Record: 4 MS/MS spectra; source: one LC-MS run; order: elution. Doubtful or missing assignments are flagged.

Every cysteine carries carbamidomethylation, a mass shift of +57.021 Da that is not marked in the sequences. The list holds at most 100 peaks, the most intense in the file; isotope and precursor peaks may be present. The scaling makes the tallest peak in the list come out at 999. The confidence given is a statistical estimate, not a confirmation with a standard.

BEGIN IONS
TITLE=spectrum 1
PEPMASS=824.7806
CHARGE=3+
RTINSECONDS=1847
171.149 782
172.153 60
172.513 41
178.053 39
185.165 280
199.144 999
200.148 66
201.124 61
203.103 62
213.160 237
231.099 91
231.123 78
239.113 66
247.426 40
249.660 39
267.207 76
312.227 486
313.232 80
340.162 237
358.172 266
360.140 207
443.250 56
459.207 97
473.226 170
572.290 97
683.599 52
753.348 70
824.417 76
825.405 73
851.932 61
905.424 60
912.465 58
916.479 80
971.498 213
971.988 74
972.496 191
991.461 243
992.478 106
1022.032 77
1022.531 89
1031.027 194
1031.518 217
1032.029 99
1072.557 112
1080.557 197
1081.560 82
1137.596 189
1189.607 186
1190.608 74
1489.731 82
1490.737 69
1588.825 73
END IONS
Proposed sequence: VVIVTEEIVDGKVVSTSETKHTT as its M+1 isotope 0.90
Share of listed intensity explained: 78%
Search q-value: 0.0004
Measured neutral mass: 2471.320 Da (M+1 peak)
Residues whose order the peaks leave open: T5-I8, D10-K12, S15-K20, H21-T23
What each peak is:
mz,ion
199.144,b2
171.149,a2
312.227,b3
185.165,int(VI-28)
358.172,y3
991.461,y9
213.160,int(VI)
340.162,y3-18
971.498,y18-18^2
360.140,int(TEE)
1080.557,y20^2
1031.027,y19^2
972.496,y18-17^2+i
1189.607,y11
473.226,int(TEEI)
459.207,int(VTEE)
231.099,int(TE)
1022.531,y19-18^2+i
1489.731,y14
313.232,b3+i
1022.032,y19-18^2
971.988,y18-17^2
1190.608,y11+i
1588.825,y15
1490.737,y14+i
200.148,b2+i
239.113,int(HT)
203.103,y2-18
201.124,int(VT)
172.153,a2+i
443.250,int(IVTE)

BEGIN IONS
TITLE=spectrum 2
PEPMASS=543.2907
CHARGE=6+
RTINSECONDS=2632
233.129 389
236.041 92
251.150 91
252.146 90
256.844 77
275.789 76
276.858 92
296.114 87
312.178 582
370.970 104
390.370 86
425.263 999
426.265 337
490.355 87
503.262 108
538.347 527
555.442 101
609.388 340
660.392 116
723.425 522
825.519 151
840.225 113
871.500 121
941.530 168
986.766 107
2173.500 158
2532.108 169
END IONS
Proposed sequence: TAPYKNVNVQNFHISWKDGLAFNALIHR as its M+1 isotope 0.55
Measured neutral mass: 3253.701 Da (M+1 peak)
What each peak is:
mz,ion
425.263,y3
312.178,y2
538.347,y4
723.425,y6
609.388,y5
426.265,y3+i
941.530,y8
503.262,int(PYKN)
251.150,int(HI)

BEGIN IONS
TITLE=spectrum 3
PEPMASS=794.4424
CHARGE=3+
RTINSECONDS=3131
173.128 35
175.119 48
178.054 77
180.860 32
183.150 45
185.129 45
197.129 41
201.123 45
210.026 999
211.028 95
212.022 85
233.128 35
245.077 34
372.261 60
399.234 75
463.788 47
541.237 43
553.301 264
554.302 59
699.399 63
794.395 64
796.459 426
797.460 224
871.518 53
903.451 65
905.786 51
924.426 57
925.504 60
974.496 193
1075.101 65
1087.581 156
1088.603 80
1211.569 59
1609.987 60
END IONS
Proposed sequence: GLKNVFDEAILAALEPPETKPK as its M+1 isotope 0.90
Share of listed intensity explained: 41%
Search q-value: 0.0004
Measured neutral mass: 2380.305 Da (M+1 peak)
Residues whose order the peaks leave open: G1-E8, L11-L14, P17-T19, K20-K22
What each peak is:
mz,ion
796.459,y7
553.301,int(PPETK)
797.460,y7+i
974.496,b9
1087.581,b10
903.451,b8
699.399,y6
372.261,y3
925.504,y8
554.302,int(PPETK)+i

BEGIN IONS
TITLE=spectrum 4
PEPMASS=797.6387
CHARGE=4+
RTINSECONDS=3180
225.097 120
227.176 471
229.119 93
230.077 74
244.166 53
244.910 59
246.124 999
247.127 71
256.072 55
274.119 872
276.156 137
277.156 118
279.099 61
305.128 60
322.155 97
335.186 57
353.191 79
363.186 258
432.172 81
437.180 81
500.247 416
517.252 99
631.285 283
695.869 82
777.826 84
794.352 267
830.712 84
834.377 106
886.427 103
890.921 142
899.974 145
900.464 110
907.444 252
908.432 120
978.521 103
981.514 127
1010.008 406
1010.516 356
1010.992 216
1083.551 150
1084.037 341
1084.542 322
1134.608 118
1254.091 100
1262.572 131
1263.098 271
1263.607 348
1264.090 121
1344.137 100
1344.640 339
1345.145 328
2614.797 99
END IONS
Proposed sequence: LISWYDNEFGYSHRVADLLLYMHSKE as its M+1 isotope 0.75; alternatively LISWYDN[+0.9840]EFGYSHRVADLLLYMHSKE 0.10
Measured neutral mass: 3186.526 Da (M+1 peak)
What each peak is (top candidate):
mz,ion
246.124,int(SW-28)
274.119,int(SW)
227.176,b2
500.247,y4
1010.008,y17^2
1010.516,y17^2+i
1084.037,b18^2
1344.640,b22^2+i
1345.145,b22^2+2i
1084.542,b18^2+i
631.285,y5
794.352,y6
363.186,y3
907.444,y7
1083.551,y18^2
899.974,y15^2
276.156,y2
981.514,y16^2
225.097,int(SH)
277.156,int(LY)
1254.091,y21-17^2
1344.137,b22^2
229.119,int(DL)
432.172,int(YMH)
437.180,int(SWY)
353.191,int(HSK)
230.077,int(DN)
247.127,int(SW-28)+i
279.099,int(YD)
335.186,int(HSK-18)

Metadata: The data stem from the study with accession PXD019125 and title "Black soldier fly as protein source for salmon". The sample material stems from Salmo salar. Sample details: material: skin mucus; time: 7 weeks of feeding. The digest was prepared with trypsin. MS/MS on Q Exactive, fragmentation by HCD.